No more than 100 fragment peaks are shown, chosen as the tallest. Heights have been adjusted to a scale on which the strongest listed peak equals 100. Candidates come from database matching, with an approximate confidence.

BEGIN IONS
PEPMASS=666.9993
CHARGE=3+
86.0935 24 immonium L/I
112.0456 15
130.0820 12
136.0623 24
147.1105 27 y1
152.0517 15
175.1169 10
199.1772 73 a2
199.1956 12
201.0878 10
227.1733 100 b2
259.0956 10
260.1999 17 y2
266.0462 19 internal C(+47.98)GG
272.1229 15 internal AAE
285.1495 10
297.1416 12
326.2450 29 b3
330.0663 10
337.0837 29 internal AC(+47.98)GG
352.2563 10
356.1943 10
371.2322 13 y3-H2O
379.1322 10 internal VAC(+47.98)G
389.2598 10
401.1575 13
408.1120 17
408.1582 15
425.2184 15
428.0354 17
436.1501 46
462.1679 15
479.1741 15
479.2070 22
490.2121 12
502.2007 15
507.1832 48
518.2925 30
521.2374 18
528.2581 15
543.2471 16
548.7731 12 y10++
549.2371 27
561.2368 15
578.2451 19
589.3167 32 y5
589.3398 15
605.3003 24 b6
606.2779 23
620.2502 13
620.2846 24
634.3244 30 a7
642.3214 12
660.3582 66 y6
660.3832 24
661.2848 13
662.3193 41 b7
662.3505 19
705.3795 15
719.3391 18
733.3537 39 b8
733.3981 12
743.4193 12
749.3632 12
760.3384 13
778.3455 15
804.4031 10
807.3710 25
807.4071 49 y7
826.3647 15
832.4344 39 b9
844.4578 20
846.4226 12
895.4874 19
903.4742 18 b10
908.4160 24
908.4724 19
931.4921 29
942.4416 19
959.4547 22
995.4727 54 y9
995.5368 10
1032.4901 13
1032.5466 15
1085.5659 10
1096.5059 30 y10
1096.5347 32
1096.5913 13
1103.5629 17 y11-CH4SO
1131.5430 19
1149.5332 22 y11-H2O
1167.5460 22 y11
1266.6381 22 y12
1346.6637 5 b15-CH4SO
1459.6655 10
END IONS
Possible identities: {"IIVAC(+47.98)GGAVATSTM(+15.99)AAEEIK": "85%"}
Formula: C82H143N21O32S2 | Precursor mass error: +5.6 ppm | Explained intensity: 44% | Taxon: Escherichia coli | Observed mass: 1997.976 Da | Residues the ladder does not order: A4-G6, S12-T13, A16-E18

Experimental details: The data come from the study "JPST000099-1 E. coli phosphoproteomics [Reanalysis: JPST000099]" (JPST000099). The biological source of the sample is Escherichia coli. The sample: extract: phosphopeptide enrichment. The proteins underwent trypsin digestion. Measurements were performed with TripleTOF 5600 as the instrument.